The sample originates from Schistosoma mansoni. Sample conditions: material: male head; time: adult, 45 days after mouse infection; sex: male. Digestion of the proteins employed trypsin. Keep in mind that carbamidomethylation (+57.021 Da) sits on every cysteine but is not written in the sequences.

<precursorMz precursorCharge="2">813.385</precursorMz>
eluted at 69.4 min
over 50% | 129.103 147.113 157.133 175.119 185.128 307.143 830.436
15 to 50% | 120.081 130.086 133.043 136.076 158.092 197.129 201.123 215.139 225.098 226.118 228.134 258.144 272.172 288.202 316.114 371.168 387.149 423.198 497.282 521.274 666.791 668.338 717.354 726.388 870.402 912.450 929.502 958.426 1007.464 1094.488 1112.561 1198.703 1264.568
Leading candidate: AIISM[+15.9949]SHSDFTLCK
Match confidence: confident, 99%
Elemental formula: C69H112N18O23S2
Calculated mass: 1624.7589 Da
Source protein: Eukaryotic translation initiation factor 3 subunit K (G4LUZ0)
Protein's organism: Schistosoma mansoni
Measured neutral mass: 1624.755 Da
Order not shown by the fragments: A1-I2, I3-M5, S8-D9, T11-L12
Annotation: 129.103 -> y1-H2O | 307.143 -> y2 | 157.133 -> a2 | 147.113 -> y1 | 185.128 -> b2 | 120.081 -> immonium F | 130.086 -> y1-NH3 | 870.402 -> y7 | 668.338 -> y5 | 1264.568 -> y11-CH4SO | 1094.488 -> y9 | 133.043 -> immonium C(cam) | 1007.464 -> y8 | 958.426 -> b9 | 521.274 -> y4